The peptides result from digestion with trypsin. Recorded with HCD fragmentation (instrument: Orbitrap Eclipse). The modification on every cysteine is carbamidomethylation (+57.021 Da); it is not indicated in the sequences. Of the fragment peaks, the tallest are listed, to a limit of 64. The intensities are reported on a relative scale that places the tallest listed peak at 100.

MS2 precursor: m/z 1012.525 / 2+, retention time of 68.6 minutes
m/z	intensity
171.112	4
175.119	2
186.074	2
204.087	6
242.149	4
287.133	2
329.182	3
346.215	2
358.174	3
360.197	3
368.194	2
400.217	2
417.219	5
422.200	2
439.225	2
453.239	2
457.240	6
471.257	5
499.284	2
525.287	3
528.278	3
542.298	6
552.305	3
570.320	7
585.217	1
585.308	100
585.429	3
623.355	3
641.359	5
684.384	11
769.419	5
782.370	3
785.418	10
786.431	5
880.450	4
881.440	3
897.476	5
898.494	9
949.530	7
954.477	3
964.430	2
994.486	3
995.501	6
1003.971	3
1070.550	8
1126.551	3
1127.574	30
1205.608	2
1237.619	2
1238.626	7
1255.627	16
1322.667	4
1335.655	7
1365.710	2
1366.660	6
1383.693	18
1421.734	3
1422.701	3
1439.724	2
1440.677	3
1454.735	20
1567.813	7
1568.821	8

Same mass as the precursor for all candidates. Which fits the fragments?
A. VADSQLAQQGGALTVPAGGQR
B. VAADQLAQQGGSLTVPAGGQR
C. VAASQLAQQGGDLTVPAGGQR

C. Matching b and y ions: 11 for A, 11 for B and 23 for C.

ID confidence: 0.99
Interpreted peaks: y1 = 175.119, y3 = 360.197, y4 = 417.219, y6 = 585.308, y7 = 684.384, y8 = 785.418, y9 = 898.494, y11 = 1070.550, y12 = 1127.574, y13 = 1255.627, y14 = 1383.693, y15 = 1454.735, y16 = 1567.813, b2 = 171.112, b3 = 242.149, b4 = 329.182, b5 = 457.240, b6 = 570.320, b7 = 641.359, b8 = 769.419, b9 = 897.476, b12 = 1126.551, b15 = 1439.724, y13-H2O = 1237.619, y13-NH3 = 1238.626, y14-NH3 = 1366.660, y20-NH3++ = 954.477, b5-H2O = 439.225, b6-H2O = 552.305, b7-H2O = 623.355, b9-NH3 = 880.450, b11-NH3 = 994.486, b14-H2O = 1322.667, b15-H2O = 1421.734, b15-NH3 = 1422.701, int(ASQ) = 287.133, int(ASQL) = 400.217, y16 13C = 1568.821